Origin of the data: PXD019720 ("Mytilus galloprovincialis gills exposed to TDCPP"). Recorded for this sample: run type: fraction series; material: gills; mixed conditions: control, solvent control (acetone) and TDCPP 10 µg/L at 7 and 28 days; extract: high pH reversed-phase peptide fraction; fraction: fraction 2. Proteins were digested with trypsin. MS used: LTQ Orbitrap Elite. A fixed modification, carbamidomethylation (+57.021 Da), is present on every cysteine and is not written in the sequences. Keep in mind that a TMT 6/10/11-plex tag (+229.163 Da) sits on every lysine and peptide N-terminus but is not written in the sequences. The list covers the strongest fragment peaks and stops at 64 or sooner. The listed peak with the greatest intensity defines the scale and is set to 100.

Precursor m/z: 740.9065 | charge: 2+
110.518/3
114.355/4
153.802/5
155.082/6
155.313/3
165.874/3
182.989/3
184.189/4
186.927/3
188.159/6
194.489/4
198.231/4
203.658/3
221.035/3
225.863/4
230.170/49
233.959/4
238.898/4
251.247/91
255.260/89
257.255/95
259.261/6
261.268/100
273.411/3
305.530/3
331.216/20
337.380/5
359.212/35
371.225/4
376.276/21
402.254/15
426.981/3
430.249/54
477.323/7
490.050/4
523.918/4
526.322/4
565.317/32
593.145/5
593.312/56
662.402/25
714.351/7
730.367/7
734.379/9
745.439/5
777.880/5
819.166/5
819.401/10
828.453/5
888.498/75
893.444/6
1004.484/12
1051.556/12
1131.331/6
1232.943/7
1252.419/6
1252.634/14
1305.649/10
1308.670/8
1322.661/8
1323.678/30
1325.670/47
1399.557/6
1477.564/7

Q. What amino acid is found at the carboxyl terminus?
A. Lysine, written K.

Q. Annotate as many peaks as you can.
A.
y1 376.276
y2 477.323
y4 662.402
y6 888.498
y7 1051.556
b1 359.212
b2 430.249
b3 593.312
b5 819.401
b7 1004.484
a1 331.216
a2 402.254
a3 565.317
whole tag 230.170

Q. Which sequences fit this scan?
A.
* EAYPEGQTK (98%)

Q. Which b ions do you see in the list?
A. b1, b2, b3, b5 and b7.

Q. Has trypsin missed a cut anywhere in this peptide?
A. It has none.

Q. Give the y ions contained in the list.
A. y1, y2, y4, y6 and y7.

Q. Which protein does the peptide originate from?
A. WD40 repeat-containing protein SMU1 (MGAL_10B051320, A0A8B6H1G0), residues 130 to 138.